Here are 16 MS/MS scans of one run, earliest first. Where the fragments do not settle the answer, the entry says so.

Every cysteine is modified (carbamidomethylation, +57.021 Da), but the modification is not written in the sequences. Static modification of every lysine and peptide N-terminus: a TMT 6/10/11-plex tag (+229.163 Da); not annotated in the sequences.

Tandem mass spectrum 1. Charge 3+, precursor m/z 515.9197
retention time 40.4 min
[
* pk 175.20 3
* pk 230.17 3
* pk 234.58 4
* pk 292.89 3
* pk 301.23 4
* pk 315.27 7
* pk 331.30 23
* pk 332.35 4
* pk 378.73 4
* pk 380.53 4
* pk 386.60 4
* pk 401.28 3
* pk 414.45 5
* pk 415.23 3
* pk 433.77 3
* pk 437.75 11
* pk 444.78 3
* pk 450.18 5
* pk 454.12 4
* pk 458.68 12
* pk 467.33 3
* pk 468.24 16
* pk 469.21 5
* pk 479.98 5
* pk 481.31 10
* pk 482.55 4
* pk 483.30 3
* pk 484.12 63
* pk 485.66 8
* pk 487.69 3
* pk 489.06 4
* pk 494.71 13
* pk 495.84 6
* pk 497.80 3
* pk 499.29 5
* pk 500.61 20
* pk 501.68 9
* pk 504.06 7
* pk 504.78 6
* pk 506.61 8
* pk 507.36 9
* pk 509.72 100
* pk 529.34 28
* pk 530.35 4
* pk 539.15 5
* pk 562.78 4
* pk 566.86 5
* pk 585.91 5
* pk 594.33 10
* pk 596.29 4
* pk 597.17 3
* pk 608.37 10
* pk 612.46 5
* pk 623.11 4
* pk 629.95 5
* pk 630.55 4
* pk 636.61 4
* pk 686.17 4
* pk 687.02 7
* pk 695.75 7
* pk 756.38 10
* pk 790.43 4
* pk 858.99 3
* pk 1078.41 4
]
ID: AIN(deam)TCCQHGVR
Reliability: confident, 99%
Peak identities:
175.20	y1
301.23	b1
331.30	y3
378.73	y6^2+
414.45	b2
458.68	y7^2+
468.24	y4
469.21	y4 M+1
500.61	y8-18^2+ or y8-17^2+
509.72	y8^2+
529.34	b3
530.35	b3 M+1
566.86	y9^2+
596.29	y5
608.37	b8^2+
612.46	b4-18
630.55	b4
756.38	y6
790.43	b5
1078.41	b7

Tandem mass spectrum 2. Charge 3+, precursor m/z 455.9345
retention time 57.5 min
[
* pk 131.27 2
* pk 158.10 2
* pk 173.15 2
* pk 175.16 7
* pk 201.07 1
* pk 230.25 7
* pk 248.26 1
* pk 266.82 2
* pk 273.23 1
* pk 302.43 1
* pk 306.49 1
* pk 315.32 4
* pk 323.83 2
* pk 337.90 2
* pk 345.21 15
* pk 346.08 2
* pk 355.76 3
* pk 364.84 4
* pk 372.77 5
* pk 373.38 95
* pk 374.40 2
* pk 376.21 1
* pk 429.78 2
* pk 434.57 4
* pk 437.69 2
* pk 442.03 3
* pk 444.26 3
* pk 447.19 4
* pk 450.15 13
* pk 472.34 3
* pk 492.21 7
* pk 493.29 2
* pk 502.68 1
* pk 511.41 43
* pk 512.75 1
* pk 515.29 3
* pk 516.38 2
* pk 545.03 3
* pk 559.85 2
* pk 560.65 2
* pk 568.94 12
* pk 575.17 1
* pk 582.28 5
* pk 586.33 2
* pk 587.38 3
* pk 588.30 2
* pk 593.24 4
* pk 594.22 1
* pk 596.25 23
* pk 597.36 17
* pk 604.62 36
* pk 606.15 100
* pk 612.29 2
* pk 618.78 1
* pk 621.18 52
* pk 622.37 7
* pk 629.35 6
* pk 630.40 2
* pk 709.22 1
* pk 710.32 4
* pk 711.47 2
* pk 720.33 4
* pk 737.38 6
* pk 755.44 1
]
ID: DFQ(deam)VNKR
Reliability: confident, 99%
Peak identities:
175.16	y1
345.21	b1
373.38	y4^2+
450.15	precursor-18^3+
492.21	b2
493.29	b2 M+1
511.41	y6^2+
515.29	y2-17
593.24	a3
596.25	b6^2+
621.18	b3
622.37	b3 M+1
629.35	y3-17
630.40	y3-17 M+1
720.33	b4

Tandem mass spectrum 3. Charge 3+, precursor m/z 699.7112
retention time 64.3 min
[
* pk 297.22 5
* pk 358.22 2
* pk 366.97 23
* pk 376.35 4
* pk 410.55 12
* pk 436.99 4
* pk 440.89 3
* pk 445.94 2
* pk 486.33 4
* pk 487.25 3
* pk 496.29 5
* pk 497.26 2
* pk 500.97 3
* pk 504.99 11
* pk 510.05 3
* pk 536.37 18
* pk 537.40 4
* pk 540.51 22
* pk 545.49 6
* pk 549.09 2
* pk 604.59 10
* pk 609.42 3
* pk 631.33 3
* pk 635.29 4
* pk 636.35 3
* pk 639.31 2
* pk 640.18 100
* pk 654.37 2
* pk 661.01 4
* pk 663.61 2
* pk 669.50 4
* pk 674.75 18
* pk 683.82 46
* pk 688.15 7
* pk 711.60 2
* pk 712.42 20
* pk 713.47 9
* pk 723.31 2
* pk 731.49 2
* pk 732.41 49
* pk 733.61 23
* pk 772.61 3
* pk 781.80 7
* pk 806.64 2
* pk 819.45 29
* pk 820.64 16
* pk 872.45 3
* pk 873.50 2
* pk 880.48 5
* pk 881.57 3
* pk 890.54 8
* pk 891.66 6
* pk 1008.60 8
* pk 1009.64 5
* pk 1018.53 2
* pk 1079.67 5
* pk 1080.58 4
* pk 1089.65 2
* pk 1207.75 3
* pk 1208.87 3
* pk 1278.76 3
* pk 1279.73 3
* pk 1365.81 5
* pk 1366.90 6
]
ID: QQPQ(deam)PAQAQASPVCK
Reliability: possible, 55%
Competing matches: QQ(deam)PQPAQAQASPVCK (unlikely, 25%); Q(deam)QPQPAQAQASPVCK (unlikely, 20%)
The site of the modification is ambiguous.
Peak identities under the best match:
358.22	b1
366.97	y4^2+
376.35	y1
410.55	y5^2+
445.94	y6^2+
486.33	b2
504.99	b7^2+
510.05	y7^2+
536.37	y2
537.40	y2 M+1
540.51	b8^2+
545.49	y8^2+
604.59	b9^2+
609.42	y9^2+
640.18	b10^2+
674.75	b11-18^2+ or b11-17^2+
683.82	b11^2+
712.42	b4
713.47	b4 M+1
732.41	y4
733.61	y4 M+1
819.45	y5
820.64	y5 M+1
872.45	y6-18
880.48	b6
881.57	b6 M+1
890.54	y6
1008.60	b7
1009.64	b7 M+1
1018.53	y7
1079.67	b8
1080.58	b8 M+1
1089.65	y8
1207.75	b9
1278.76	b10
1365.81	b11

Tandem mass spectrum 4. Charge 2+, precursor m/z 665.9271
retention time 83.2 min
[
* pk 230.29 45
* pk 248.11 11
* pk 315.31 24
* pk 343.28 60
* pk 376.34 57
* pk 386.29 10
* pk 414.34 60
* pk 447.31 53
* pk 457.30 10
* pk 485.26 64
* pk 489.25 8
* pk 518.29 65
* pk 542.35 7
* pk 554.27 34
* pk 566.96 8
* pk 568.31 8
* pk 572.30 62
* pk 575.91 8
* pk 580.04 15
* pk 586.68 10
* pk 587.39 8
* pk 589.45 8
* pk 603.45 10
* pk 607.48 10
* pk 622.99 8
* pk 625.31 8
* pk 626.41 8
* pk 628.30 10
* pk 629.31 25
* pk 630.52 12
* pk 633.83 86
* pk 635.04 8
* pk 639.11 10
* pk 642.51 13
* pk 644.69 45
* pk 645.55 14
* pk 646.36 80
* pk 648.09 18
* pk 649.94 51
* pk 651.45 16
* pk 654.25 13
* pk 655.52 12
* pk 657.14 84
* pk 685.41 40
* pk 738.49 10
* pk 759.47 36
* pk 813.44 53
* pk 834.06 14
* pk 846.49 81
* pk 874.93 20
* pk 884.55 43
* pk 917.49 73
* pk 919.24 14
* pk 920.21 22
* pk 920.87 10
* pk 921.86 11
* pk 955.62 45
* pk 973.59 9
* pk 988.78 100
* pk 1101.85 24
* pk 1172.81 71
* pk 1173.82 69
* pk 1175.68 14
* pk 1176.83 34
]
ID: LAASIQAAK
Reliability: confident, 99%
Peak identities:
315.31	a1
343.28	b1
376.34	y1
386.29	a2
414.34	b2
447.31	y2
457.30	a3
485.26	b3
518.29	y3
572.30	b4
629.31	y4-17
646.36	y4
657.14	precursor-18^2+
685.41	b5
759.47	y5
813.44	b6
846.49	y6
884.55	b7
917.49	y7
955.62	b8

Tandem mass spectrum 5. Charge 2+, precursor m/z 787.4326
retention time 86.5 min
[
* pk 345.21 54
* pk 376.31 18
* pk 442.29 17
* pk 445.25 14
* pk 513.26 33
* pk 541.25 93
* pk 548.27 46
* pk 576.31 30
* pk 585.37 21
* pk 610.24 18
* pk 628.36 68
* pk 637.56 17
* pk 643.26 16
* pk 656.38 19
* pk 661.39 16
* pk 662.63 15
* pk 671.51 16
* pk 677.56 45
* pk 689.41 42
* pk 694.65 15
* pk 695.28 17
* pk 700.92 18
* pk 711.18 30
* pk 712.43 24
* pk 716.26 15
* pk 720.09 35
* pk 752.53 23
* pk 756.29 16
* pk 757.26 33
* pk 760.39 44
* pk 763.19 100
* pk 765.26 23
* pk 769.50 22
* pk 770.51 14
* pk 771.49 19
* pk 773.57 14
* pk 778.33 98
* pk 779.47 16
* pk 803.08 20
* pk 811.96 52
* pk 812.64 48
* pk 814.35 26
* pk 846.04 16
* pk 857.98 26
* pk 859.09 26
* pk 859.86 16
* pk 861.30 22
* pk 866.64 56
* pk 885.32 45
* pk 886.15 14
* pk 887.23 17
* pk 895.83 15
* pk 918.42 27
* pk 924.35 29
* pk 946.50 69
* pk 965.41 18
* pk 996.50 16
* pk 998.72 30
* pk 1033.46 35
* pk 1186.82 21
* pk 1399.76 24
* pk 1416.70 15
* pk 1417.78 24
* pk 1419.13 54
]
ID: GTGMLAGQ(deam)SPVAVR
Reliability: confident, 98%
Peak identities:
345.21	y3
445.25	b3
541.25	y5
548.27	a4
576.31	b4
628.36	y6
661.39	a5
689.41	b5
757.26	y7
760.39	b6
778.33	precursor-18^2+
814.35	y8
885.32	y9
886.15	y9 M+1
918.42	a8
946.50	b8
1033.46	b9
1399.76	b13

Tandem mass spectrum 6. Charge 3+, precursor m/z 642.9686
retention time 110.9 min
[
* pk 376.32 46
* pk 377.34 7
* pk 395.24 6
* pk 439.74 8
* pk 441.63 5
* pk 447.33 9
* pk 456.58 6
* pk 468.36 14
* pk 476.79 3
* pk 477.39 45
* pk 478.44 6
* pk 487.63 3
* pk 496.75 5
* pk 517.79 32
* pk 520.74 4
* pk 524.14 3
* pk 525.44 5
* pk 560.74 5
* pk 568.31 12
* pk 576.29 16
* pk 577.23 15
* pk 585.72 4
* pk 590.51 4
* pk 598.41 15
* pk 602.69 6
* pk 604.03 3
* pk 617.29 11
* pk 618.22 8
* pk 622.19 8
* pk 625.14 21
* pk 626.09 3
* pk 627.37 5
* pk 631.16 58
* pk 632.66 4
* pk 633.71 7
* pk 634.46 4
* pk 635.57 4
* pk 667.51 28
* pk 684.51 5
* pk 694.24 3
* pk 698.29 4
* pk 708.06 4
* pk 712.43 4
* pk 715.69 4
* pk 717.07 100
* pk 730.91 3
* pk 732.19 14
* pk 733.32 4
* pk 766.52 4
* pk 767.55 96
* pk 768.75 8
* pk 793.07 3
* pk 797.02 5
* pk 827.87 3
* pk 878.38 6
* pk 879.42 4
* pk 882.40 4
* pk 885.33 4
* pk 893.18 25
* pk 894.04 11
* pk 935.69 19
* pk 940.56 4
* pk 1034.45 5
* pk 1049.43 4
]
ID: FDTTLAGVCDPAN(deam)CR
Reliability: probable, 90%
Peak identities:
447.33	y7^2+
468.36	b7^2+
496.75	y8^2+
517.79	b8^2+
560.74	y10^2+
617.29	y11^2+
694.24	b4
878.38	b6
879.42	b6 M+1
893.18	y7
894.04	y7 M+1
935.69	b7
1034.45	b8
1049.43	y9

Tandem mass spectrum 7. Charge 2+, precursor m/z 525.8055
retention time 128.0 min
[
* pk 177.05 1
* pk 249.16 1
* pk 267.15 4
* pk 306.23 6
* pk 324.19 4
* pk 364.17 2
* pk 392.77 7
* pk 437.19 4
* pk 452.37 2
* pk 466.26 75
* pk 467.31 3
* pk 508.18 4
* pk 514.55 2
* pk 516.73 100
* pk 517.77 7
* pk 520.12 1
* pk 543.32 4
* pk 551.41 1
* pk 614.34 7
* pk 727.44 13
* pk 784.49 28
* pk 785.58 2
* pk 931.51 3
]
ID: EAIALGFT
Reliability: confident, 99%
Peak identities:
249.16	y2-18
267.15	y2
306.23	y3-18
324.19	y3
437.19	y4
508.18	y5
516.73	precursor-18^2+
543.32	b3
614.34	b4
727.44	b5
784.49	b6
785.58	b6 M+1
931.51	b7

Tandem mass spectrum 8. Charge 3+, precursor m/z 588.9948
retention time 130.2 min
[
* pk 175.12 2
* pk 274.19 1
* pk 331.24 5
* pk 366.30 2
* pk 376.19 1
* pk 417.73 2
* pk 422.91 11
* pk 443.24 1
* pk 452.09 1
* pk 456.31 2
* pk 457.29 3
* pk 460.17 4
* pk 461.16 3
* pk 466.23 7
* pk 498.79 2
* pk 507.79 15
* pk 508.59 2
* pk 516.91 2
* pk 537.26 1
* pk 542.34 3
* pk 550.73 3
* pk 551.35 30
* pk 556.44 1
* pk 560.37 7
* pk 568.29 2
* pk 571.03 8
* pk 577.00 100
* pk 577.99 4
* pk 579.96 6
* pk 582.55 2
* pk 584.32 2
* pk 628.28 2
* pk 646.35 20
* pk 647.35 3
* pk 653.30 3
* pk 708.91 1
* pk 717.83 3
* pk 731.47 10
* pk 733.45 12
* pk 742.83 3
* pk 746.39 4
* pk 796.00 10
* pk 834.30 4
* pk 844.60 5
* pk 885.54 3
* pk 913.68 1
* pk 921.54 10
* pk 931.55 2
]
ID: LLQFLSTSGEEGVR
Reliability: confident, 99%
Peak identities:
331.24	y3
422.91	b5^2+
460.17	y4
507.79	b7-18^2+
516.91	b7^2+
551.35	b8-18^2+
560.37	b8^2+
579.96	b9-18^2+
646.35	y6
647.35	y6 M+1
653.30	b10^2+
717.83	b11^2+
731.47	b4
733.45	y7
746.39	b12^2+
796.00	b13^2+
834.30	y8
844.60	b5
921.54	y9

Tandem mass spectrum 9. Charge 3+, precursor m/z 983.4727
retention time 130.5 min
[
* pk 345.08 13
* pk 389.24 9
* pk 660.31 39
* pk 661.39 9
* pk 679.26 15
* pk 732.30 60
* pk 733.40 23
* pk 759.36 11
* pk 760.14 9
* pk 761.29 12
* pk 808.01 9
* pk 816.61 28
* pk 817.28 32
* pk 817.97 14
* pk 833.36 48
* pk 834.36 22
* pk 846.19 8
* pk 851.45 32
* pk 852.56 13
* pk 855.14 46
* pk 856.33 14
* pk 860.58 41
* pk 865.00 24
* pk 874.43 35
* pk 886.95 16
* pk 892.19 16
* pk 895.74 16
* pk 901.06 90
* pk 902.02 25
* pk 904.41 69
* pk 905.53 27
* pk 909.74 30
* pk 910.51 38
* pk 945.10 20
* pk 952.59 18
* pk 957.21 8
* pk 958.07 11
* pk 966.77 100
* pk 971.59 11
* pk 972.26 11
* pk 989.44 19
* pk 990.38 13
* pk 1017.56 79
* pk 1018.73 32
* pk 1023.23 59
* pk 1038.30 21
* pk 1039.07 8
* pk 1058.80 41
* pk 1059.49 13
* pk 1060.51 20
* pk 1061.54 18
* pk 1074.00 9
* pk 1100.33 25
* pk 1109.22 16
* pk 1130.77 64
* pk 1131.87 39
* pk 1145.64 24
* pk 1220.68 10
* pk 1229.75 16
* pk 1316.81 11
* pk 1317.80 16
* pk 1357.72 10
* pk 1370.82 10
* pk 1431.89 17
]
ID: DLSDTIN(deam)ACHCDSVIIATPMDLTR
Reliability: confident, 98%
Peak identities:
345.08	b1
389.24	y3
660.31	b4
661.39	b4 M+1
679.26	b10^2+
732.30	y6
759.36	b11^2+
761.29	b5
808.01	b12-18^2+
817.28	b12^2+
833.36	y7
834.36	y7 M+1
851.45	b13-18^2+
860.58	b13^2+
865.00	y15^2+
874.43	b6
901.06	b14-18^2+
904.41	y8
905.53	y8 M+1
909.74	b14^2+
945.10	y16^2+
966.77	b15^2+
971.59	y17-18^2+ or b7-18
989.44	b7
990.38	b7 M+1
1017.56	y9
1018.73	y9 M+1
1023.23	b16^2+
1038.30	y18^2+
1058.80	b17^2+
1060.51	b8
1109.22	b18^2+
1130.77	y10
1131.87	y10 M+1
1229.75	y11
1316.81	y12
1357.72	b10

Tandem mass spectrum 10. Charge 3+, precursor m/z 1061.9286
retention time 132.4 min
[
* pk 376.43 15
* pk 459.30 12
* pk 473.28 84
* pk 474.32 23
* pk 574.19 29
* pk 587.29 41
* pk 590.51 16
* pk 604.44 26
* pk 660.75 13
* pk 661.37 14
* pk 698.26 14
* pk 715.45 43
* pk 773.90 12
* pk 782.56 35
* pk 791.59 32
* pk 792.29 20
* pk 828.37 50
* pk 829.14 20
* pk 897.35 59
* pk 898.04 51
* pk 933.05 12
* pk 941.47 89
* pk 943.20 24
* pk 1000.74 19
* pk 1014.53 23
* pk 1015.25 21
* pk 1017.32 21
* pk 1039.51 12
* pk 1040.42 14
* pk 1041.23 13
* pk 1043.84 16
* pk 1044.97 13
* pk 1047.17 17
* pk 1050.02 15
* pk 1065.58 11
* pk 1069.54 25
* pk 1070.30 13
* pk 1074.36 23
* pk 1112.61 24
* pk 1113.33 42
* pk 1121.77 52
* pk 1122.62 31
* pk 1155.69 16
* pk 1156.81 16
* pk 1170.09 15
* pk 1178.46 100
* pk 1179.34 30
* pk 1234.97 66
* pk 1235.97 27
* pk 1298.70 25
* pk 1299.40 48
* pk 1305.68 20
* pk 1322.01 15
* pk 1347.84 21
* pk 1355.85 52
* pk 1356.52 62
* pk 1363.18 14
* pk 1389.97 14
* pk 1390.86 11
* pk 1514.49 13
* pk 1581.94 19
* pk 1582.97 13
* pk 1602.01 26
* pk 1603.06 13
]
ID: NDDKYLISSSPDSFTIILQNPK via the M+1 peak
Reliability: confident, 99%
Peak identities:
376.43	y1
459.30	b2
473.28	y2
474.32	y2 M+1
574.19	b3
587.29	y3
604.44	b6^2+
660.75	b7^2+
698.26	y4-17
715.45	y4
791.59	b10^2+
828.37	y5
897.35	b12^2+
941.47	y6
1014.53	b14^2+
1112.61	b16-18^2+
1121.77	b16^2+
1155.69	y8
1178.46	b17^2+
1234.97	b18^2+
1298.70	b19^2+
1305.68	y19^2+
1355.85	b20^2+
1363.18	y20^2+
1581.94	b10
1582.97	b10 M+1
1602.01	y12
1603.06	y12 M+1

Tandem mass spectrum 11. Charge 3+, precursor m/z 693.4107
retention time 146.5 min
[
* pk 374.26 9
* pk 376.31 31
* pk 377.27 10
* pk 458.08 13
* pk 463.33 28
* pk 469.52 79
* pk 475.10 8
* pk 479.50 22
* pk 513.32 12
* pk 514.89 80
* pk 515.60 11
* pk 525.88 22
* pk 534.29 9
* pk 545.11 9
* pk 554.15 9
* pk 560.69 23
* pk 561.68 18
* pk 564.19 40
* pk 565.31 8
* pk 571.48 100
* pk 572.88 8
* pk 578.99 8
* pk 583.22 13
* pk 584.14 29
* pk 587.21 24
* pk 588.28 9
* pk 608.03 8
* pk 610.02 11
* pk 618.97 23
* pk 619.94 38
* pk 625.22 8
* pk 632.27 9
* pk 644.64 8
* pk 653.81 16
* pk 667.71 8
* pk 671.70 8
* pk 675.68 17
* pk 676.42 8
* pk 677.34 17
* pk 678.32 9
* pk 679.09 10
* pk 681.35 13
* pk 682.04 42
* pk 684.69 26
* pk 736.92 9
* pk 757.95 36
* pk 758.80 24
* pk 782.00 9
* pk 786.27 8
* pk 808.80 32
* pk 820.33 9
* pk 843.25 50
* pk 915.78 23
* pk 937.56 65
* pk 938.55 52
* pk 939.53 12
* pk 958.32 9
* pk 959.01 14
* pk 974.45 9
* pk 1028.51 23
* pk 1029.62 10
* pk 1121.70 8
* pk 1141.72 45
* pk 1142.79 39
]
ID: LQ(deam)VDSAAIIPYITSK
Reliability: likely, 65%
Peak identities:
376.31	y1
377.27	y1 M+1
463.33	y2
469.52	y6^2+
514.89	b8^2+
525.88	y7^2+
564.19	y3
565.31	y3 M+1
571.48	b3 or b9^2+
619.94	b10^2+
644.64	y10-18^2+
653.81	y10^2+
677.34	y4
678.32	y4 M+1
757.95	b12^2+
808.80	b13^2+
843.25	b14-18^2+
937.56	y6
1028.51	b8
1029.62	b8 M+1
1141.72	b9
1142.79	b9 M+1

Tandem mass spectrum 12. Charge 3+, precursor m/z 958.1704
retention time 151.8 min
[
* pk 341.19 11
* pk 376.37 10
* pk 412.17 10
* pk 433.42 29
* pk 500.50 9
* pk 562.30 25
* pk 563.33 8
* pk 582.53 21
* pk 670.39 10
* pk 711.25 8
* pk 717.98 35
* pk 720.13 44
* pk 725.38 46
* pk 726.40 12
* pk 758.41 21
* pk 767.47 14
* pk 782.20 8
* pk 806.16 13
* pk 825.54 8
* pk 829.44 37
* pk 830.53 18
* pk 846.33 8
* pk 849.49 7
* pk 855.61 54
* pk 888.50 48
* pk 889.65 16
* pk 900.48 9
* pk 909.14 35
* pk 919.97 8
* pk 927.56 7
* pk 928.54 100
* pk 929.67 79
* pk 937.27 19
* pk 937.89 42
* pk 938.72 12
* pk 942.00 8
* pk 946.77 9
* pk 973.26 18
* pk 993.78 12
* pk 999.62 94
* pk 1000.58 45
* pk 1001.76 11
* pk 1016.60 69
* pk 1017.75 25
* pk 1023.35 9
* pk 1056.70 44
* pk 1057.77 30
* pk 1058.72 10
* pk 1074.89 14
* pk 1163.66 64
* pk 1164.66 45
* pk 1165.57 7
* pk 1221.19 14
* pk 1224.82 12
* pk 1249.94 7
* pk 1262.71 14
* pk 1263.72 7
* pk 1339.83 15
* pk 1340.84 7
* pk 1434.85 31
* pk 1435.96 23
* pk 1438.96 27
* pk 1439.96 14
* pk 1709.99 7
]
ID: TIWGAAVAGPADVN(deam)GVFGAYYEGK
Reliability: probable, 95%
Peak identities:
376.37	y1
433.42	y2
562.30	y3
563.33	y3 M+1
582.53	y8^2+
670.39	b12^2+
717.98	y11^2+
720.13	b13^2+
725.38	y4
726.40	y4 M+1
758.41	b5
767.47	y12^2+
806.16	b15^2+
829.44	b6
830.53	b6 M+1
846.33	b16-18^2+
855.61	b16^2+
888.50	y5
889.65	y5 M+1
909.14	y15^2+
919.97	b17-18^2+
928.54	b7
937.89	y16^2+
973.26	y17^2+
999.62	b8
1000.58	b8 M+1
1016.60	y7
1017.75	y7 M+1
1056.70	b9
1057.77	b9 M+1
1074.89	b20^2+
1163.66	y8
1164.66	y8 M+1
1224.82	b11
1262.71	y9
1263.72	y9 M+1
1339.83	b12
1340.84	b12 M+1
1434.85	y11
1435.96	y11 M+1
1438.96	b13
1439.96	b13 M+1
1709.99	b16

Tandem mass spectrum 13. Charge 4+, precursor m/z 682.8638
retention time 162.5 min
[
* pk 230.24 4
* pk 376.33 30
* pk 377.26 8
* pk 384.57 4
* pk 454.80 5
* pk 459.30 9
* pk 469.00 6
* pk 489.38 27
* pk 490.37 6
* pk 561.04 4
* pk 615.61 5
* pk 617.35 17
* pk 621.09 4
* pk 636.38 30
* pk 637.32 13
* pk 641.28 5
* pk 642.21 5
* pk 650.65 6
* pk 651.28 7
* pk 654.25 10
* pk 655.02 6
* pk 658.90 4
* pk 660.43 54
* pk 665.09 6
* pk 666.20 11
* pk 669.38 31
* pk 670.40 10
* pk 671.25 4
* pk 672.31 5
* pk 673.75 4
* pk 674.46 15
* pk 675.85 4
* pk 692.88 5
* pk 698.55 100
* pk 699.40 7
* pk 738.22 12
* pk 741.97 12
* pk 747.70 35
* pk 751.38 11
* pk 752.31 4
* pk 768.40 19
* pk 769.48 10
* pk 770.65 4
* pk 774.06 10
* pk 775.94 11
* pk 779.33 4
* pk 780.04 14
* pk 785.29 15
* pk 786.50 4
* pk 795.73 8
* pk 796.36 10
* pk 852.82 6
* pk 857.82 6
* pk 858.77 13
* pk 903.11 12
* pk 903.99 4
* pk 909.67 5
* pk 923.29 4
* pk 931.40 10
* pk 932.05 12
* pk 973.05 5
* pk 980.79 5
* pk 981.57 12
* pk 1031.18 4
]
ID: QTPIVVGTLLDLGCNEDFIK, carrying a calcium ion in place of two protons (+37.947 Da) at an undetermined site
Reliability: probable, 90%
Peak identities:
376.33	y1
377.26	y1 M+1
459.30	b2
489.38	y2
490.37	y2 M+1
617.35	b10-18^2+
636.38	y3
637.32	y3 M+1
651.28	b4-18
669.38	b4
670.40	b4 M+1
751.38	y4
752.31	y4 M+1
768.40	b5
769.48	b5 M+1
796.36	y11^2+
903.11	y13^2+
931.40	y14^2+

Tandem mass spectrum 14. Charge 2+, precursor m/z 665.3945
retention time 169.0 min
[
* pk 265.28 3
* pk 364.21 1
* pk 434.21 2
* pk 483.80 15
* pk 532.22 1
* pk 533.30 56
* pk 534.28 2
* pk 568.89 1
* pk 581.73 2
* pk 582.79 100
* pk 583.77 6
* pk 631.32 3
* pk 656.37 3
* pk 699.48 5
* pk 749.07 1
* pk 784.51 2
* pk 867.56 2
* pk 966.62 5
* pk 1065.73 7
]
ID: GMAPLPAVVVF
Reliability: probable, 90%
Peak identities:
265.28	y2
364.21	y3
483.80	b8^2+
631.32	y6
656.37	precursor-18^2+
699.48	b5
867.56	b7
966.62	b8
1065.73	b9

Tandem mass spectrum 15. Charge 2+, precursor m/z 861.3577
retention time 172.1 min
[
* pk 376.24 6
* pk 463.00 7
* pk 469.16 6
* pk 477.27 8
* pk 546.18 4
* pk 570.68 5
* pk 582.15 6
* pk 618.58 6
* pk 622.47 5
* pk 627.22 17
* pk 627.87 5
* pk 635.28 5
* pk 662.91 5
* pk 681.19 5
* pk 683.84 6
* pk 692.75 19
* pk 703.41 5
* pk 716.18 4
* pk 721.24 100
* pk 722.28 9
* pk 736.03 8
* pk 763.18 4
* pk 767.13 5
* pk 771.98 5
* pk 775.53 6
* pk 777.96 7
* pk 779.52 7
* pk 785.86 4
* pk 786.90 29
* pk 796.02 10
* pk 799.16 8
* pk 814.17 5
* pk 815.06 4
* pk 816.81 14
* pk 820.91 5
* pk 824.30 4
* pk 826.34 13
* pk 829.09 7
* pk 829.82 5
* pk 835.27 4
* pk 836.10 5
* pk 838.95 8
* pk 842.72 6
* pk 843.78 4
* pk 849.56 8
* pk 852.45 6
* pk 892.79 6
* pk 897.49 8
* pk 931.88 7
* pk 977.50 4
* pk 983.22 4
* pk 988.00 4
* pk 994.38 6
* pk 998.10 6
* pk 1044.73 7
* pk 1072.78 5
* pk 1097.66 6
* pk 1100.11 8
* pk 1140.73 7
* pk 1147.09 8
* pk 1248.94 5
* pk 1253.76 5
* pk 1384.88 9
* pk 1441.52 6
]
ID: SACSMMDQLMGMM
Reliability: probable, 90%
Peak identities:
469.16	y4
897.49	b6
1140.73	b8
1253.76	b9
1384.88	b10

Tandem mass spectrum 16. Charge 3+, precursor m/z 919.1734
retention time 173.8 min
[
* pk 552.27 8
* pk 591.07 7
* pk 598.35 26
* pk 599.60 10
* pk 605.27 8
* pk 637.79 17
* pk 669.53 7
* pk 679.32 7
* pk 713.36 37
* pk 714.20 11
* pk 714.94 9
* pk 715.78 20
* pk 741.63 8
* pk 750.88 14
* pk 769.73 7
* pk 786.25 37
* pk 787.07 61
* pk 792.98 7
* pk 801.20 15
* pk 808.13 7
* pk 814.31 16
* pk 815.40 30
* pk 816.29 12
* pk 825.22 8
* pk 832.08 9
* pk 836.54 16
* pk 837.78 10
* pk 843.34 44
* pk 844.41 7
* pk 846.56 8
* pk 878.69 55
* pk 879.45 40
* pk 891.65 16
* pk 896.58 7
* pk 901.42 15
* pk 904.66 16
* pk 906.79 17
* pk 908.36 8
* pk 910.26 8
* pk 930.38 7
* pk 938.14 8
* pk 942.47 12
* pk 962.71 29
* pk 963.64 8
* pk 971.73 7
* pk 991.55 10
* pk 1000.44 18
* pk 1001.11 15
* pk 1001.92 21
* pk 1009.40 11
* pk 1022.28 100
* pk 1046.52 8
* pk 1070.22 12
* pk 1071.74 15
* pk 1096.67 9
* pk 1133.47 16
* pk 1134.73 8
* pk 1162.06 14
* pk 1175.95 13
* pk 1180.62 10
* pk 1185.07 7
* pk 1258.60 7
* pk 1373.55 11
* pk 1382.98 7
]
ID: SATLQGCVGAVVGAALASVTDPIVNR
Reliability: probable, 90%
Peak identities:
598.35	y5
713.36	y6
714.20	y6 M+1
715.78	b13^2+
750.88	b14^2+
786.25	b15^2+
814.31	y7
843.34	b16^2+
846.56	y18-18^2+
878.69	b17^2+
930.38	b7-17
962.71	b19-18^2+
971.73	b19^2+
1000.44	y9
1022.28	b20^2+
1046.52	b8

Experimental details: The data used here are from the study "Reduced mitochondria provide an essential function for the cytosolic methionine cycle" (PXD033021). The sample comes from Paratrimastix pyriformis. enzyme=trypsin. The mass spectrometer used was Orbitrap Fusion, with CID as the fragmentation method. Fragment tolerance: 0.5 m/z.